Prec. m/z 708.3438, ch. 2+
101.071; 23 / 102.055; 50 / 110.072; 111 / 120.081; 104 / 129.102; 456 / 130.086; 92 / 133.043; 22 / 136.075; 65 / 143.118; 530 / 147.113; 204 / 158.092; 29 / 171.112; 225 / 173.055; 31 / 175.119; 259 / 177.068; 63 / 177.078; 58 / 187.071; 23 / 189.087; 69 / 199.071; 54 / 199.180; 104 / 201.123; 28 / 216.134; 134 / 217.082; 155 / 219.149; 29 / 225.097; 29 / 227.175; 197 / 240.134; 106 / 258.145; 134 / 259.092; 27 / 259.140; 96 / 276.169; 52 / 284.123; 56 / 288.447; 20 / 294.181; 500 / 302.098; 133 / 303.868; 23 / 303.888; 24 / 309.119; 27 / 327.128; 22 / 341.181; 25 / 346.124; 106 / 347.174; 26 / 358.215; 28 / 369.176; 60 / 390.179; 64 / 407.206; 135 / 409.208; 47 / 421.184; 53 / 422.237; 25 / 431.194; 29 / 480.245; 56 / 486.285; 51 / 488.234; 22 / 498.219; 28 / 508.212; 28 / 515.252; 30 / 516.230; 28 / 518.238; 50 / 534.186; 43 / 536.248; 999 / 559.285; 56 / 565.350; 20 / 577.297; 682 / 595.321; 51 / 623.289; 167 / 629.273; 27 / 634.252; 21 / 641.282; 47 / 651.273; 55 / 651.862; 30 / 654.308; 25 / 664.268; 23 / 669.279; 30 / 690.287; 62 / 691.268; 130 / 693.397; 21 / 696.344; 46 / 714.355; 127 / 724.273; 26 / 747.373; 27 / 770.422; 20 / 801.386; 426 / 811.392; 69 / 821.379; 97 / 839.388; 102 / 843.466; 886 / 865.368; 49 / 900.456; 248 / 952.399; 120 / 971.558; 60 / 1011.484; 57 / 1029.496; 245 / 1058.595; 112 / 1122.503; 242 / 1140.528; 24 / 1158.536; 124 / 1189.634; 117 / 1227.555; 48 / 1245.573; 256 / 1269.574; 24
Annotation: [(147.113, "y1"), (294.181, "y2"), (409.208, "y3"), (480.245, "y4"), (577.297, "y5"), (714.355, "y6"), (801.386, "y7"), (900.456, "y8"), (1029.496, "y9"), (515.252, "y9(2+)"), (1158.536, "y10"), (1245.573, "y11"), (623.289, "y11(2+)"), (171.112, "b2"), (258.145, "b3"), (516.230, "b5"), (839.388, "b8"), (1122.503, "b11"), (1269.574, "b12"), (129.102, "y1-H2O"), (130.086, "y1-NH3"), (276.169, "y2-H2O"), (559.285, "y5-H2O"), (696.344, "y6-H2O"), (1011.484, "y9-H2O"), (1140.528, "y10-H2O"), (1227.555, "y11-H2O"), (240.134, "b3-H2O"), (369.176, "b4-H2O"), (498.219, "b5-H2O"), (821.379, "b8-H2O"), (143.118, "a2"), (488.234, "a5"), (811.392, "a8"), (187.071, "int. AD"), (189.087, "int. SE-CO"), (199.071, "int. SE-H2O"), (201.123, "int. LS"), (217.082, "int. SE"), (225.097, "int. SH"), (259.092, "int. EE"), (284.123, "int. PAD"), (346.124, "int. SEE"), (421.184, "int. HPAD"), (431.194, "int. PADF"), (102.055, "immonium E"), (110.072, "immonium H"), (120.081, "immonium F")]
Best candidate: GLSEEVSHPADFK
Conf.: 99%
PTMs: none
Chemical formula: C62H94N16O22
Theoretical neutral mass: 1414.6729 Da
Error: +0.1 ppm
Explained intensity: 58%
From protein: Cardiomyopathy-associated protein 5 (CMYA5, Q8N3K9)
Location: 1750-1762

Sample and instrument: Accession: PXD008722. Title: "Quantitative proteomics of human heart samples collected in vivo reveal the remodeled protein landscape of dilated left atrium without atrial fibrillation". The sample was taken from Homo sapiens. Recorded for this sample: material: right atrium biopsy; clinical group: mitral valve regurgitation; fraction: 6. The protease here was trypsin. Instrument used: Q Exactive. Fragmentation used: HCD.